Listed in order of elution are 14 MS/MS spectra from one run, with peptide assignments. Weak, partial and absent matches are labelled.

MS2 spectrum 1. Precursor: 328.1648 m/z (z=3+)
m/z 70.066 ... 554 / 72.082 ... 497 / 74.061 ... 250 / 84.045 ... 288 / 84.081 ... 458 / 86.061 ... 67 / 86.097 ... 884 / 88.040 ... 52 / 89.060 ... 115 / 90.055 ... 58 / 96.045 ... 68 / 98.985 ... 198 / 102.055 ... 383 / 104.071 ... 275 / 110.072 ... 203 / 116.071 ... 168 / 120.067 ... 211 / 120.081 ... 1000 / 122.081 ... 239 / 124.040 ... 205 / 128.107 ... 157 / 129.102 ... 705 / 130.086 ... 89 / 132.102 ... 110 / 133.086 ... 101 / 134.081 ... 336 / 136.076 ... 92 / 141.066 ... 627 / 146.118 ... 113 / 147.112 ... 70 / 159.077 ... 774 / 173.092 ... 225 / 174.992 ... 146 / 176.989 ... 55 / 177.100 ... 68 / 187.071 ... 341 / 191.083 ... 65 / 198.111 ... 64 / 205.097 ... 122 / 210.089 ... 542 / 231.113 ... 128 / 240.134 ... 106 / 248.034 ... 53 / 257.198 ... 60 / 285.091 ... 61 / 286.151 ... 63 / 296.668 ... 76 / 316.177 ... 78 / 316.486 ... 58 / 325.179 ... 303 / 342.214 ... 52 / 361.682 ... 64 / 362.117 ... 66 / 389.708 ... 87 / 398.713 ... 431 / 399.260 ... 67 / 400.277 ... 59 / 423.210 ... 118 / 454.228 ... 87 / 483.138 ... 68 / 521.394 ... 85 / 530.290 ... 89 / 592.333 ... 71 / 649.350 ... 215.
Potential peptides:
* GEFGSEKKT (fairly high)
PTMs: none | Matched intensity: 40% | Bonds covered: 4 of 8 | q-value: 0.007 | Protein match: Pericentrin (PCNT, O95613) | Protein's organism: Homo sapiens
Fragment ions: Imm-T 74.061; Imm-E-H2O 84.045; Imm-K-NH3 84.081; y1-H2O 102.055; y2-NH3 2+ 116.071; y1 120.067; Imm-F 120.081; a2 159.077; b2 187.071; y5 2+ 296.668; y6-H2O 2+ 316.177; y6 2+ 325.179; y7-H2O 2+ 389.708; y7 2+ 398.713; b8-H2O 2+ 423.210; y8-H2O 2+ 454.228; y5 592.333; y6 649.350

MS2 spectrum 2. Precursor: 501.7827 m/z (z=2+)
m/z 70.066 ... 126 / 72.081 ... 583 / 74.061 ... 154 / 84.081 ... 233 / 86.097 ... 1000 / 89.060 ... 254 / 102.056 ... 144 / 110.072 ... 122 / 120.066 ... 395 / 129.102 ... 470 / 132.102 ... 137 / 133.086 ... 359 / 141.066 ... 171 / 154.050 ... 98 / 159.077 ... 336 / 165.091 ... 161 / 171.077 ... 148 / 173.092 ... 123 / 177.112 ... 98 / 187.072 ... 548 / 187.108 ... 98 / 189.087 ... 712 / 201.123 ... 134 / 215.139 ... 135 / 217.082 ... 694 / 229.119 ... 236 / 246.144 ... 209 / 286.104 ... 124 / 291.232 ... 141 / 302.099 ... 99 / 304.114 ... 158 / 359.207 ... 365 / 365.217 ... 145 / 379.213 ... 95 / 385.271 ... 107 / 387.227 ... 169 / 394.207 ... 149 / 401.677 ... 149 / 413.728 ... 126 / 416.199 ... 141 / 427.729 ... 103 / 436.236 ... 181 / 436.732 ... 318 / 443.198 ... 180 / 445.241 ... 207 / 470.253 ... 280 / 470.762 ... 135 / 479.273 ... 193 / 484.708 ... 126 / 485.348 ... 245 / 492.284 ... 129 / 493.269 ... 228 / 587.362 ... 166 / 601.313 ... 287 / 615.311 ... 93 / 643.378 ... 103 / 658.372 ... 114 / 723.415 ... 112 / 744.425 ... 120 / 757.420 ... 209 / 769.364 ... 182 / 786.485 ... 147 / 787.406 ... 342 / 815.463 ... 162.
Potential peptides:
* SEKKANVNL (medium)
Fragment ions: Imm-V 72.081; Imm-K-NH3 84.081; Imm-L/I 86.097; Imm-E 102.056; y1 132.102; a2 189.087; b2 217.082; y2-NH3 229.119; y2 246.144; b7 2+ 379.213; b8 2+ 436.236; parent-NH3 2+ 493.269; b7 757.420; y7 786.485

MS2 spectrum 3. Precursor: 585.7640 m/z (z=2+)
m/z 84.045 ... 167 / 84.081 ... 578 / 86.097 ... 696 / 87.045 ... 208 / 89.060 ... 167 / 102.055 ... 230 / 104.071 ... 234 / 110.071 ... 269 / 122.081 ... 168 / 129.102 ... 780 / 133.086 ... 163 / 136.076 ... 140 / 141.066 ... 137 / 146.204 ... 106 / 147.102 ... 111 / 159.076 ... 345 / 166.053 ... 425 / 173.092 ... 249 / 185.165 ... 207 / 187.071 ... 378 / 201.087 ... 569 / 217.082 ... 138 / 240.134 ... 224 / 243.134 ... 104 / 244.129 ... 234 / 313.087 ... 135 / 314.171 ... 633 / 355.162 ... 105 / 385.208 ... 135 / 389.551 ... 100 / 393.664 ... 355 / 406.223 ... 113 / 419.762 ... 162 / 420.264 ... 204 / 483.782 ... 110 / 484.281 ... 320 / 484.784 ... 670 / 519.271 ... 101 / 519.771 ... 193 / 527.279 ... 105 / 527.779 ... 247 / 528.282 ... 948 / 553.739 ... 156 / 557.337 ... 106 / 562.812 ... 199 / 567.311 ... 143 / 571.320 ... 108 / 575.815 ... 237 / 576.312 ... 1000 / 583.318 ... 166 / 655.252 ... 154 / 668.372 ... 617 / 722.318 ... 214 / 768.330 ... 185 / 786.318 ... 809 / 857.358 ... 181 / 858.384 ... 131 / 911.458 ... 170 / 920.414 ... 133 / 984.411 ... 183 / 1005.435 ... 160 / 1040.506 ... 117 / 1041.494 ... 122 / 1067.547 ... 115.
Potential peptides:
* AELAPNASNHM(+15.99) (fairly high)
PTMs: oxidation on M11 | Matched intensity: 29% | Bonds covered: 4 of 10 | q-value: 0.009 | Protein match: Ras-responsive element-binding protein 1 (RREB1, Q92766) | Protein's organism: Homo sapiens
Fragment ions: Imm-E-H2O 84.045; Imm-L/I 86.097; Imm-E 102.055; Imm-H 110.071; y1 166.053; a2 173.092; b2 201.087; b3 314.171; b4 385.208; y7 2+ 393.664; y7-CH4SO 722.318; y7 786.318; y8 857.358

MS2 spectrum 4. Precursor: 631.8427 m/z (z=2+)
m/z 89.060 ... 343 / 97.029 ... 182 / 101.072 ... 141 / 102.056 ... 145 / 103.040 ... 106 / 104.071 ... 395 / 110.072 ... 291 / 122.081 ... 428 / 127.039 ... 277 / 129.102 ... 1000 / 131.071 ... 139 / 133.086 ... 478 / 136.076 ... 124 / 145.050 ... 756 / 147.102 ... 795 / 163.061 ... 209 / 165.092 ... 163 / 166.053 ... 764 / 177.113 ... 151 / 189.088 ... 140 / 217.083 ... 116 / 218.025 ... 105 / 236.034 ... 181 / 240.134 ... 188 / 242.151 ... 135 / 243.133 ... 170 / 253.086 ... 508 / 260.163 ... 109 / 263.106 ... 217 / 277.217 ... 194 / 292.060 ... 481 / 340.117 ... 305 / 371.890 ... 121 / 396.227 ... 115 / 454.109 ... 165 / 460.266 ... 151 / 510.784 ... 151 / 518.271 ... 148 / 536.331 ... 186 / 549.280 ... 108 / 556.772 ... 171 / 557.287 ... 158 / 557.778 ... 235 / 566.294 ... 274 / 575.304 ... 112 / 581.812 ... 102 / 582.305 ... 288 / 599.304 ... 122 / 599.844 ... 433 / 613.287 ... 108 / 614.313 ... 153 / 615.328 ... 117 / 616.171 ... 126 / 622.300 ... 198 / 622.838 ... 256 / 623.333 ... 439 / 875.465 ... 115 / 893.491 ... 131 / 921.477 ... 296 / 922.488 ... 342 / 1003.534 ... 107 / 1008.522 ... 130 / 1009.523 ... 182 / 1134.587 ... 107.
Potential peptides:
* KEM(+15.99)IKTQQQL (high)
PTMs: oxidation on M3 | Matched intensity: 21% | Bonds covered: 5 of 9 | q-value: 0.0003 | Protein match: Afadin- and alpha-actinin-binding protein (SSX2IP, Q9Y2D8) | Protein's organism: Homo sapiens
Fragment ions: Imm-Q 101.072; Imm-E 102.056; b2-H2O 240.134; y2-H2O 242.151; y2-NH3 243.133; y2 260.163; b4 518.271; b9-H2O 2+ 557.287; b9-NH3 2+ 557.778; b9 2+ 566.294; y5-H2O 599.304; parent-CH4SO 2+ 599.844; parent-H2O 2+ 622.838; parent-NH3 2+ 623.333; b7 875.465; b8 1003.534; y9 1134.587

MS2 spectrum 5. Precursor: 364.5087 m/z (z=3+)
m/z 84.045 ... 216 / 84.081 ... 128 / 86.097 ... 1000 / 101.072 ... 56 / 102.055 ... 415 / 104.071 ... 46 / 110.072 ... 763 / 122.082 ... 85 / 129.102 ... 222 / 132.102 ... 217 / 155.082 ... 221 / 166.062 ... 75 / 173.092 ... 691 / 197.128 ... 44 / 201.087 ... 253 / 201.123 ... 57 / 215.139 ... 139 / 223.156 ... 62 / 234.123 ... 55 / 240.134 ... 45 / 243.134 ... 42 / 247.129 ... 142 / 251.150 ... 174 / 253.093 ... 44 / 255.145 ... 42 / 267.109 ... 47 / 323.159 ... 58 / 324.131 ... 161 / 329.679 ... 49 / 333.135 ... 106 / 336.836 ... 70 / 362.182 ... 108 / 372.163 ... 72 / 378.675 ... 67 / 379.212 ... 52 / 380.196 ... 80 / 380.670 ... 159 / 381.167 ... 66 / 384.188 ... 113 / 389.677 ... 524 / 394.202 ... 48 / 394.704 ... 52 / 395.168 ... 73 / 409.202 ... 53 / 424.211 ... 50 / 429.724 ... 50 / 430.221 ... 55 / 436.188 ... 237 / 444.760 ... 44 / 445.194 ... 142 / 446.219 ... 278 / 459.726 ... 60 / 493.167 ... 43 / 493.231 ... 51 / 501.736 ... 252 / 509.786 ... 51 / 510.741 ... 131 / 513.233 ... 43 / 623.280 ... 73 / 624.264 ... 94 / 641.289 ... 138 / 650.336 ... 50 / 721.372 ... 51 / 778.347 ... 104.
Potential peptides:
* AELHQEHDL (high)
PTMs: none | Matched intensity: 71% | Bonds covered: 8 of 8 | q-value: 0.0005 | Protein match: CCR4-NOT transcription complex subunit 1 (CNOT1, A5YKK6) | Protein's organism: Homo sapiens
Fragment ions: Imm-E-H2O 84.045; Imm-L/I 86.097; Imm-Q 101.072; Imm-E 102.055; Imm-H 110.072; y1 132.102; a2 173.092; b2 201.087; int(EL-CO) 215.139; int(LH-CO) 223.156; int(EL) 243.134; y2 247.129; int(LH) 251.150; int(HD) 253.093; int(EH) 267.109; int(ELH-H2O) 362.182; int(ELH) 380.196; y6-H2O 2+ 380.670; y6-NH3 2+ 381.167; y3 384.188; y6 2+ 389.677; int(HQE) 395.168; y7 2+ 446.219; y8-H2O 2+ 501.736; y8 2+ 510.741; y4 513.233; y5-H2O 623.280; y5-NH3 624.264; y5 641.289; y6 778.347

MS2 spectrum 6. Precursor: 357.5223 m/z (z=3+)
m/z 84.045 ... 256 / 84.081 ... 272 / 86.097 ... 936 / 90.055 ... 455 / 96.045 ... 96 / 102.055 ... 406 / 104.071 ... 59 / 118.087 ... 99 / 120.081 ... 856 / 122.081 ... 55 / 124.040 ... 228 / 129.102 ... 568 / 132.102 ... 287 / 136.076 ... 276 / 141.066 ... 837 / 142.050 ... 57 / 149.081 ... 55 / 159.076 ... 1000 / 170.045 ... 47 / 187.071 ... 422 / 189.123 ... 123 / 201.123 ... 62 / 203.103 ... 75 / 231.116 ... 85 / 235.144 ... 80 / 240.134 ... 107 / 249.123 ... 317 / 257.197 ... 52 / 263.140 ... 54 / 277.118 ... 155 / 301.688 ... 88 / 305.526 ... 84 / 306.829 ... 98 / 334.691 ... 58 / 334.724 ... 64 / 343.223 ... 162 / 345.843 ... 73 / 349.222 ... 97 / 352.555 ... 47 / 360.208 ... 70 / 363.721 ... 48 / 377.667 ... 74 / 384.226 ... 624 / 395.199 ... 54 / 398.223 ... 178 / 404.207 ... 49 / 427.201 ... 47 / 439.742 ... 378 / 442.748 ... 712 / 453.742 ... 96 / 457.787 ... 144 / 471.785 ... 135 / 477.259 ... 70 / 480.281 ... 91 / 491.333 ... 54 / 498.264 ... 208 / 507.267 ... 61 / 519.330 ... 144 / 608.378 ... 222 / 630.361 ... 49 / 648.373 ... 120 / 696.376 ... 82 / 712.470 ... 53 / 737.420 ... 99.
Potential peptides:
* GEFEKKYVA (high)
PTMs: none | Matched intensity: 44% | Bonds covered: 7 of 8 | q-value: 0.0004 | Protein match: GTP-binding nuclear protein Ran (RAN, P62826) | Protein's organism: Homo sapiens
Fragment ions: Imm-E-H2O 84.045; Imm-K-NH3 84.081; y1 90.055; Imm-E 102.055; Imm-F 120.081; Imm-Y 136.076; a2 159.076; b2 187.071; y2 189.123; y6-H2O 2+ 360.208; y7 2+ 442.748; y4 480.281; y8-H2O 2+ 498.264; y8 2+ 507.267; int(KKYV) 519.330; y5 608.378; y6 737.420

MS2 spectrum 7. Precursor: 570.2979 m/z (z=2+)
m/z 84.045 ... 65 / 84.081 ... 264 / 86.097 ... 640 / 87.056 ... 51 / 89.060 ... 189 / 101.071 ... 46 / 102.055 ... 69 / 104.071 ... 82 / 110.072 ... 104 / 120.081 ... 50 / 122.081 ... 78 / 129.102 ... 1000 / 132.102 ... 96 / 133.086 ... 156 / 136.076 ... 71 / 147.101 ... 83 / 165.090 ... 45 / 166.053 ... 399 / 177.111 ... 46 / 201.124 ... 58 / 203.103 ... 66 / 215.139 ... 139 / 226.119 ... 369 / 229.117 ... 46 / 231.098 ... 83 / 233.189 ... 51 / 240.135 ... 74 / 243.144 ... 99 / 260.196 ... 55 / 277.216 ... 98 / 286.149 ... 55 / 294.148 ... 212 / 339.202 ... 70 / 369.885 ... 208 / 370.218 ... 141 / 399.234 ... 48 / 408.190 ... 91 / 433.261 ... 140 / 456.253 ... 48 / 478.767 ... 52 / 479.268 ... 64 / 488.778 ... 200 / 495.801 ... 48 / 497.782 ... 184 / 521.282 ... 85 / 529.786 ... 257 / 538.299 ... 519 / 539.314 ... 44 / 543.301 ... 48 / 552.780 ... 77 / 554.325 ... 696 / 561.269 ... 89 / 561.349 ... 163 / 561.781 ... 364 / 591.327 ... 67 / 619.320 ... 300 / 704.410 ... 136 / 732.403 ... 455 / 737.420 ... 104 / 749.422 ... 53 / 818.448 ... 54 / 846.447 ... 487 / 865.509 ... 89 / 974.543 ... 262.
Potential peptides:
* RELGYLNKM(+15.99) (high)
PTMs: oxidation on M9 | Matched intensity: 44% | Bonds covered: 7 of 8 | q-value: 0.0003 | Protein match: TRAF-interacting protein with FHA domain-containing protein A (TIFA, Q96CG3) | Protein's organism: Homo sapiens
Fragment ions: Imm-E-H2O 84.045; Imm-K-NH3 84.081; Imm-L/I 86.097; Imm-N 87.056; Imm-E 102.055; Imm-Y 136.076; y1 166.053; b2 286.149; y2 294.148; b3 399.234; y3 408.190; b4 456.253; b8-H2O 2+ 478.767; parent-CH4SO 2+ 538.299; parent-NH3 2+ 561.781; a5 591.327; b5 619.320; a6 704.410; b6 732.403; a7 818.448; b7 846.447; b8 974.543

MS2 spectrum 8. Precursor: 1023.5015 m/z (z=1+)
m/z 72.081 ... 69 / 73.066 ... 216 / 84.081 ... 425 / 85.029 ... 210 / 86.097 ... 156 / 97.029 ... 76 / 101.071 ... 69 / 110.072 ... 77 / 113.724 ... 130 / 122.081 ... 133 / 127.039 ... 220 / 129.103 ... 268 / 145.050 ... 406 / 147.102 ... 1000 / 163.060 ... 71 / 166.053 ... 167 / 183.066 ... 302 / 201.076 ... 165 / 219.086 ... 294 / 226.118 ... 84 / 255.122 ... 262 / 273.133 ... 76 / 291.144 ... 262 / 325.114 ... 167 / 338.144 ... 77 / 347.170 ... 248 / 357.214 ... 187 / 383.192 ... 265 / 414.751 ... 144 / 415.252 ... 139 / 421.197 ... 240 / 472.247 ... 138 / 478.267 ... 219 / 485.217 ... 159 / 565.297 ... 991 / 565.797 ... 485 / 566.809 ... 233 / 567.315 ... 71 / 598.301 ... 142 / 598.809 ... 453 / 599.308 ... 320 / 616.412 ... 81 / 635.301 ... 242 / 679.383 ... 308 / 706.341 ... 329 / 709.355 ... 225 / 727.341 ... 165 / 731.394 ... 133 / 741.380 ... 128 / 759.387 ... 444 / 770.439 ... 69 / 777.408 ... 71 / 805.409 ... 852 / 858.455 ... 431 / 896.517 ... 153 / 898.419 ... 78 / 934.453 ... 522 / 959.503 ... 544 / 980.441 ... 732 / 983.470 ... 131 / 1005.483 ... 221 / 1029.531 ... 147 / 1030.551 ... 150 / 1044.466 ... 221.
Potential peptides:
* KEDVSSIVM(+15.99) (fairly high)
PTMs: oxidation on M9 | Matched intensity: 18% | Bonds covered: 3 of 8 | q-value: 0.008 | Protein match: Nesprin-1 (SYNE1, Q8NF91) | Protein's organism: Homo sapiens
Fragment ions: Imm-V 72.081; Imm-K-NH3 84.081; Imm-L/I 86.097; y1 166.053; b4 472.247; a7 731.394; b7-H2O 741.380; b7 759.387; b8 858.455; parent-CH4SO 959.503; parent-H2O 1005.483

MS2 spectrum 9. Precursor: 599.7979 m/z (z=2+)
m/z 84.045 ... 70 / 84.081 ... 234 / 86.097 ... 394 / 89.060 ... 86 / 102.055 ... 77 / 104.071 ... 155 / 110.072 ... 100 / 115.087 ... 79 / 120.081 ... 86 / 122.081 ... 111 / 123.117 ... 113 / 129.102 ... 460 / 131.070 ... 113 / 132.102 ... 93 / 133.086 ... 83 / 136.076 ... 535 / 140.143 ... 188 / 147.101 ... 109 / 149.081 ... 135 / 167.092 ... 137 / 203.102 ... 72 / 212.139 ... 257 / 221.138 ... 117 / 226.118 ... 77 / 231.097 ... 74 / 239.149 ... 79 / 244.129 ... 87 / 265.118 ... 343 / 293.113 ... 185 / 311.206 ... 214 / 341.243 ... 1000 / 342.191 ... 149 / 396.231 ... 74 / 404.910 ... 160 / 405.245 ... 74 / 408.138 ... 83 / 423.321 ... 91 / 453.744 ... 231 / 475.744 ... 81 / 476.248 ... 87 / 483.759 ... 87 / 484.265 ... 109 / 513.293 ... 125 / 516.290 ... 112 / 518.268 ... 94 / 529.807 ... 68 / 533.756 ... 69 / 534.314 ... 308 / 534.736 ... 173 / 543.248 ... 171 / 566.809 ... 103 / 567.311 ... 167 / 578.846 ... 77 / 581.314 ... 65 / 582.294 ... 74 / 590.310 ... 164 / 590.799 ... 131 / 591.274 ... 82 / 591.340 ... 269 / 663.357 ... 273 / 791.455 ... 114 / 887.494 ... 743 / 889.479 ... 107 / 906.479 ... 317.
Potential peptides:
* YEDKFRNNL (high)
PTMs: none | Matched intensity: 32% | Bonds covered: 6 of 8 | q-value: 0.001 | Protein match: Nucleotide exchange factor SIL1 (SIL1, Q9H173) | Protein's organism: Homo sapiens
Fragment ions: Imm-E-H2O 84.045; Imm-K-NH3 84.081; Imm-L/I 86.097; Imm-E 102.055; Imm-F 120.081; y1 132.102; Imm-Y 136.076; a2 265.118; b2 293.113; y6 2+ 396.231; b3 408.138; y7 2+ 453.744; y4 516.290; y8 2+ 518.268; parent-H2O 2+ 590.799; y5 663.357; y6 791.455; y7 906.479

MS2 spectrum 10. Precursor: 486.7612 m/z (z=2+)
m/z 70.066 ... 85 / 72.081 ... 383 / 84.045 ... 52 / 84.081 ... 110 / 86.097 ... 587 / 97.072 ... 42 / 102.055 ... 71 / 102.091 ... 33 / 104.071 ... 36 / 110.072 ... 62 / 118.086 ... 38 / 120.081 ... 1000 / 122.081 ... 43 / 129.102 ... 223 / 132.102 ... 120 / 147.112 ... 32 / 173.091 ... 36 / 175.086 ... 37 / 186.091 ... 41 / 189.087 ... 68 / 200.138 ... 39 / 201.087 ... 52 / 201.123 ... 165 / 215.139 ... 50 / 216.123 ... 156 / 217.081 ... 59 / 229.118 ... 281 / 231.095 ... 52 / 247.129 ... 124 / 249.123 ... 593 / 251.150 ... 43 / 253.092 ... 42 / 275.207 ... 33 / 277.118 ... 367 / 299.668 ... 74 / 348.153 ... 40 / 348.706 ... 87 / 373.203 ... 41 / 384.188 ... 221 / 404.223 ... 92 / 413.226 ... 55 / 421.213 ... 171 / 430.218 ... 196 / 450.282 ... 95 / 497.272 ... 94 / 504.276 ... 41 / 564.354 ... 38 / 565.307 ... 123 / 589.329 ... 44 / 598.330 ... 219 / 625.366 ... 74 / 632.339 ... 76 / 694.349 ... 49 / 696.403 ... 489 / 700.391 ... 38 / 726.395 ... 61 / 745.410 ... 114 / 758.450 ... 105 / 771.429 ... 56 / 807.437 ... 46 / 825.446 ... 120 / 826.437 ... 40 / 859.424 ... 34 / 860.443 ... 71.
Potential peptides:
* FEAKIHDL (high)
PTMs: none | Matched intensity: 65% | Bonds covered: 7 of 7 | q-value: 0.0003
Fragment ions: Imm-E-H2O 84.045; Imm-K-NH3 84.081; Imm-L/I 86.097; Imm-E 102.055; Imm-H 110.072; Imm-F 120.081; y1 132.102; int(EA-CO) 173.091; int(AK) 200.138; int(EA) 201.087; y2-H2O 229.118; y2 247.129; a2 249.123; int(IH) 251.150; int(HD) 253.092; b2 277.118; b3 348.153; y6 2+ 348.706; y3 384.188; y7-H2O 2+ 404.223; y7 2+ 413.226; b7 2+ 421.213; int(AKIH) 450.282; y4 497.272; b5 589.329; y5 625.366; y6 696.403; b6 726.395; y7-H2O 807.437; y7 825.446

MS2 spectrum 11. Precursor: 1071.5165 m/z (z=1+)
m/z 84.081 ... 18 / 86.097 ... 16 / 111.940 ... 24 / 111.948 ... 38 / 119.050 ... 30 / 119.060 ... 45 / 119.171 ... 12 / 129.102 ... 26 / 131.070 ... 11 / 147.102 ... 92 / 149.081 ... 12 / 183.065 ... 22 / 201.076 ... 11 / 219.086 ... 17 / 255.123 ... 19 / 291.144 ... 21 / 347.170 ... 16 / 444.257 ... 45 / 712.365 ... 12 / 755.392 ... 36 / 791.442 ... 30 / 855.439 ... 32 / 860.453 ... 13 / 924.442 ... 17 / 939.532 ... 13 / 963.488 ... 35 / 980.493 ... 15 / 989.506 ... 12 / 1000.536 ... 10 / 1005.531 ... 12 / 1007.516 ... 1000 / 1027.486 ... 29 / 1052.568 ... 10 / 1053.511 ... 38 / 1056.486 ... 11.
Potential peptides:
* TDRVM(+15.99)TVSF (low)
Fragment ions: y7-CH4SO 791.442; y7 855.439; parent-CH4SO 1007.516; parent-H2O 1053.511

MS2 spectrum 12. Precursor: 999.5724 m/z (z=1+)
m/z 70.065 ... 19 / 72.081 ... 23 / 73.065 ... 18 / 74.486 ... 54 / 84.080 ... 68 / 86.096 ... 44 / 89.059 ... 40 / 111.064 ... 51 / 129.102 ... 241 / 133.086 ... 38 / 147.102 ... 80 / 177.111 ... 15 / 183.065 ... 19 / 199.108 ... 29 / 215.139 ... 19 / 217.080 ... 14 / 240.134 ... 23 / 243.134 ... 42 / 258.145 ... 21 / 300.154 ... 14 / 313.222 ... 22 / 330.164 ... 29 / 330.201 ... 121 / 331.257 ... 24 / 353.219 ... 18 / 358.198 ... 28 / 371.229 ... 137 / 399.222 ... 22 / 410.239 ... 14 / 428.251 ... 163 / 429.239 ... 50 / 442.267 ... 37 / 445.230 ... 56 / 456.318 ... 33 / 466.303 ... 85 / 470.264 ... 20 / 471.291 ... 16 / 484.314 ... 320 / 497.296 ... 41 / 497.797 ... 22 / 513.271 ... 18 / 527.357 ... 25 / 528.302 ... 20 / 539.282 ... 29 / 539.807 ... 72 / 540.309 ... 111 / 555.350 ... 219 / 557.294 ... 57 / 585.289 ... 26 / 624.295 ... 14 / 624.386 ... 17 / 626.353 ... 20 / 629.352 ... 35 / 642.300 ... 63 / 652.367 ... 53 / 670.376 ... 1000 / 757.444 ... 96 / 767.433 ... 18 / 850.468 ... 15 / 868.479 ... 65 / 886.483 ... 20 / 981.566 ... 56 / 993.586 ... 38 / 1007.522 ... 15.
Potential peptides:
* LEKIADPTL (high)
PTMs: none | Matched intensity: 68% | Bonds covered: 8 of 8 | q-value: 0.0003
Fragment ions: Imm-P 70.065; Imm-K-NH3 84.080; Imm-L/I 86.096; int(PT) 199.108; a2 215.139; int(EK-H2O) 240.134; b2 243.134; int(EK) 258.145; int(IAD) 300.154; int(KIA) 313.222; y3 330.201; b3 371.229; int(KIAD) 428.251; int(EKIA) 442.267; y4 445.230; a4 456.318; b4-H2O 466.303; b4 484.314; a5 527.357; b5 555.350; y6 629.352; b6-H2O 652.367; b6 670.376; y7 757.444; b7 767.433; b8-H2O 850.468; b8 868.479; y8 886.483; parent-H2O 981.566

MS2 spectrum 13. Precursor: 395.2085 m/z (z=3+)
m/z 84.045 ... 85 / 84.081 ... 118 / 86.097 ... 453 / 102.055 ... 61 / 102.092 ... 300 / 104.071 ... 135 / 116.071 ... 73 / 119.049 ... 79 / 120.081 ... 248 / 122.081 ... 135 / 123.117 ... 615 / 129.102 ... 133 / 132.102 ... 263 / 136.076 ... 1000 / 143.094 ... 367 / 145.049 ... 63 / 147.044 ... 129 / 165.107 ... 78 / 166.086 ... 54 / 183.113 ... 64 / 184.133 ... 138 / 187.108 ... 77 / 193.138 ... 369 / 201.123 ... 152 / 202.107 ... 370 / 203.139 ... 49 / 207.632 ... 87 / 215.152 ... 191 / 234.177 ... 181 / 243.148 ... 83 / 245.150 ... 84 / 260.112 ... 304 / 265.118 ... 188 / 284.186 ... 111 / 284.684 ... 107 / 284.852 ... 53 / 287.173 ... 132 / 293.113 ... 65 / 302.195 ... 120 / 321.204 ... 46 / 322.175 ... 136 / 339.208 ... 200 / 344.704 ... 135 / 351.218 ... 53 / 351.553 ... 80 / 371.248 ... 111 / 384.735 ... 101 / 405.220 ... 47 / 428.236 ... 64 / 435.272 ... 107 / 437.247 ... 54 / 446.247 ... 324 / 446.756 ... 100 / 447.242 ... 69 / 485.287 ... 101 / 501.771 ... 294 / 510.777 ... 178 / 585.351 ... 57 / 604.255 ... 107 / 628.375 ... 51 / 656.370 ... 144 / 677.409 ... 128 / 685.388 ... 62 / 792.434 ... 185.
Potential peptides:
* YEVDGGKLRF (high)
PTMs: none | Matched intensity: 33% | Bonds covered: 6 of 9 | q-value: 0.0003 | Protein match: DmX-like protein 2 (DMXL2, Q8TDJ6) | Protein's organism: Homo sapiens
Fragment ions: Imm-E-H2O 84.045; Imm-K-NH3 84.081; Imm-L/I 86.097; Imm-E 102.055; Imm-F 120.081; Imm-Y 136.076; y1 166.086; a2 265.118; b2 293.113; y6 2+ 339.208; y3 435.272; y8-H2O 2+ 437.247; y9-H2O 2+ 501.771; y9 2+ 510.777; y6 677.409; y7 792.434

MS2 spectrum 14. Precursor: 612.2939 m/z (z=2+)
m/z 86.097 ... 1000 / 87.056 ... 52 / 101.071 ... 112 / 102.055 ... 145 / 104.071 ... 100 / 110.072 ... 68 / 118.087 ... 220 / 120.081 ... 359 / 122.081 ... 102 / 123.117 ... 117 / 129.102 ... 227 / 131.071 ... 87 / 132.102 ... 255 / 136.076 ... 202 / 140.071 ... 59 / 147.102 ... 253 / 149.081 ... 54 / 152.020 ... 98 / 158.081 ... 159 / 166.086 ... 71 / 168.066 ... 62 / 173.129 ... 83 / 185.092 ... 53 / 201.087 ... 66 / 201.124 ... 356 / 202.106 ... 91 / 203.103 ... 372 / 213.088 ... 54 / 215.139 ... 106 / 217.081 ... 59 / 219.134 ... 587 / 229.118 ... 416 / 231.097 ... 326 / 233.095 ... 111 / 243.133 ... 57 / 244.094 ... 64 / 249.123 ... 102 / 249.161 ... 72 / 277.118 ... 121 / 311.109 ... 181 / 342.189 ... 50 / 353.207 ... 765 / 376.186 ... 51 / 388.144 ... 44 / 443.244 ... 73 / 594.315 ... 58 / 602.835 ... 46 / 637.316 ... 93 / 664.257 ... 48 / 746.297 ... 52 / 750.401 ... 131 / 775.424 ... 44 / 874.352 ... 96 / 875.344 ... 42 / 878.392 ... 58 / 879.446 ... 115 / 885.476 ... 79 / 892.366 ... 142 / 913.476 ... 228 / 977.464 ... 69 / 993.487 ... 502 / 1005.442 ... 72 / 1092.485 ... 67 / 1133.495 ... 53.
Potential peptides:
* VEFEDGSQLTV (high)
PTMs: none | Matched intensity: 37% | Bonds covered: 5 of 10 | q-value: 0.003 | Protein match: Lysine-specific demethylase 4B (KDM4B, O94953) | Protein's organism: Homo sapiens
Fragment ions: Imm-L/I 86.097; Imm-Q 101.071; Imm-E 102.055; y1 118.087; Imm-F 120.081; a2 201.124; y2 219.134; b2 229.118; b3 376.186; int(DGSQ) 388.144; b7-H2O 746.297; b8-H2O 874.352; b8-NH3 875.344; b8 892.366; y9-H2O 977.464

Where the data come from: Derived from Homo sapiens. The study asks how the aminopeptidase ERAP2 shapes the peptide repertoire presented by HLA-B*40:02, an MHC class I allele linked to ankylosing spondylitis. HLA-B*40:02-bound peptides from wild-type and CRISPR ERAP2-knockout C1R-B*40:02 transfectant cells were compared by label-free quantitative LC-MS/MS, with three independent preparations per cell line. Sample details: strain: HMy2.C1R transfected with HLA-B*40:02; material: B lymphoblastoid cells; extract: HLA class I-bound peptides (W6/32 immunoaffinity, acid elution). No protease step here; the peptides were measured undigested. Instrument: Q Exactive; fragmentation: HCD.